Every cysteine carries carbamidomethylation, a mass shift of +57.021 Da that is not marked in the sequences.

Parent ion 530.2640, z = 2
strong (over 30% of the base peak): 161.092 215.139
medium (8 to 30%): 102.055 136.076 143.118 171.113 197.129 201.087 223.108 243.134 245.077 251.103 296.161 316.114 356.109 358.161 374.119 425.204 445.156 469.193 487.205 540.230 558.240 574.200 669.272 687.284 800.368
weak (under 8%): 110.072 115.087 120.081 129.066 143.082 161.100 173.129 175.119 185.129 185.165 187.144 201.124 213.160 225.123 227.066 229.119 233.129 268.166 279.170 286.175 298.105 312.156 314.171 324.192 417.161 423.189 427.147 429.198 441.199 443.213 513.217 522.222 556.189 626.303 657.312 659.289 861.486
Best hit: EIAEDELVAA 99%
Molecular formula: C45H74N10O19
Precursor error: +0.3 ppm
Bond coverage: 7 of 9
Protein: Laminin subunit alpha-2 (LAMA2, P24043)
Taxon: Homo sapiens
Measured neutral mass: 1058.513 Da
Peptide ends: one end was not made by the enzyme
Ions assigned:
y2: 161.092
a2: 215.139
internal ED: 245.077
internal DEL: 358.161
b6: 687.284
internal AED: 316.114
b5-H2O: 540.230
b5: 558.240
internal AE: 201.087
b2: 243.134
internal EDE: 374.119
b6-H2O: 669.272
internal AEDE: 445.156
b4-H2O: 425.204
internal VA: 171.113
internal EDE-H2O: 356.109
a1: 102.055
b3-H2O: 296.161
b7: 800.368
internal EDEL: 487.205
internal VA-CO: 143.118
b3: 314.171
b2-H2O: 225.123
internal AED-H2O: 298.105
b4: 443.213
internal LV-CO: 185.165
a3: 286.175
internal IAED: 429.198
internal LV: 213.160
internal IA: 185.129
internal ED-H2O: 227.066
y2-H2O: 143.082
a6: 659.289

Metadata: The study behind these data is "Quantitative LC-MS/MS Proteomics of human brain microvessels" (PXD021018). The sample analysed here came from Homo sapiens. Peptides were produced with trypsin as the protease. Fragmentation: HCD; instrument: Q Exactive HF.